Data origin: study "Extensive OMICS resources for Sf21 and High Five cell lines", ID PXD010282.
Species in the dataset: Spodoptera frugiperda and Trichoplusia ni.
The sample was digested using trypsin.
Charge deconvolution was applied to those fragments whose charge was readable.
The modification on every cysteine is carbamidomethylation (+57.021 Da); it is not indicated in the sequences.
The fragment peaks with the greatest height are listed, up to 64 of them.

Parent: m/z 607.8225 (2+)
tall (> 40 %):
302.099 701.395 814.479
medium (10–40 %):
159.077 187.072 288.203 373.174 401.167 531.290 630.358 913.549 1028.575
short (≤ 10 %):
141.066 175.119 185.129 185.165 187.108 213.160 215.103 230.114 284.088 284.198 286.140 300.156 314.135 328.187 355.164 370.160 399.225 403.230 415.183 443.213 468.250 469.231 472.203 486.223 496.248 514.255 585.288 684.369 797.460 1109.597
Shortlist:
1. DADVLAVQDLR (0.99)
Elemental formula: C51H87N15O19
Explained intensity: 95%
Bond coverage: 9 of 10
Precursor neutral mass: 1213.630 Da
Matched peaks: 814.479 is y7; 701.395 is y6; 302.099 is b3; 630.358 is y5; 288.203 is y2; 187.072 is b2; 401.167 is b4; 913.549 is y8; 1028.575 is y9; 531.290 is y4; 373.174 is a4; 159.077 is a2; 514.255 is b5; 187.108 is int. DV-CO; 175.119 is y1; 585.288 is b6; 403.230 is y3; 215.103 is int. DV; 328.187 is int. DVL; 399.225 is y7-NH3²⁺; 284.088 is b3-H2O; 286.140 is int. ADV; 797.460 is y7-NH3; 185.165 is int. VL-CO; 213.160 is int. VL; 185.129 is int. LA; 284.198 is int. VLA